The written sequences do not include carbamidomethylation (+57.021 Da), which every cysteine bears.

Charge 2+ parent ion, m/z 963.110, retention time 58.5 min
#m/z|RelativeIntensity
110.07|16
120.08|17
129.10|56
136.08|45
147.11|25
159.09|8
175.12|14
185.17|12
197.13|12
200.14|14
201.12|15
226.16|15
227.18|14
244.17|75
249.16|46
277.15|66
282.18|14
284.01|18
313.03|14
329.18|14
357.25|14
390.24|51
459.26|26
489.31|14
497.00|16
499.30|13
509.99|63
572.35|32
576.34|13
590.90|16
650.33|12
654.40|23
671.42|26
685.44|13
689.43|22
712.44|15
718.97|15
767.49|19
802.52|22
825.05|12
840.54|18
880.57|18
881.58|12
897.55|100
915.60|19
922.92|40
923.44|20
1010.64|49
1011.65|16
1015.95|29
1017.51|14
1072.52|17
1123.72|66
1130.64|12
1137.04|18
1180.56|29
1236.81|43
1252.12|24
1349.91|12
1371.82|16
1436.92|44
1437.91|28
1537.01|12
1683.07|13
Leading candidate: YILVSLILLGKVQQLPK 0.90
PTMs: none; Theoretical neutral mass: 1924.2125 Da; Taxon: Homo sapiens; Stretches of unproven order: V12-Q14
Peak annotations: [(129.10, "y(1)-H2O"), (136.08, "immonium Y"), (147.11, "y(1)"), (201.12, "int(SL)"), (226.16, "y(2)-H2O"), (227.18, "int(IL)"), (244.17, "y(2)"), (249.16, "a(2)"), (277.15, "b(2)"), (357.25, "y(3)"), (390.24, "b(3)"), (489.31, "b(4)"), (576.34, "b(5)"), (671.42, "b(6)-H2O"), (689.43, "b(6)"), (712.44, "y(6)"), (718.97, "y(13) 2+"), (825.05, "y(15) 2+"), (840.54, "y(7)"), (881.58, "y(16) 2+"), (897.55, "y(8)"), (915.60, "b(8)"), (1010.64, "y(9)"), (1123.72, "y(10)"), (1236.81, "y(11)"), (1349.91, "y(12)"), (1436.92, "y(13)")]

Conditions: The sample was obtained from Homo sapiens. The proteins underwent trypsin digestion. These are HCD spectra.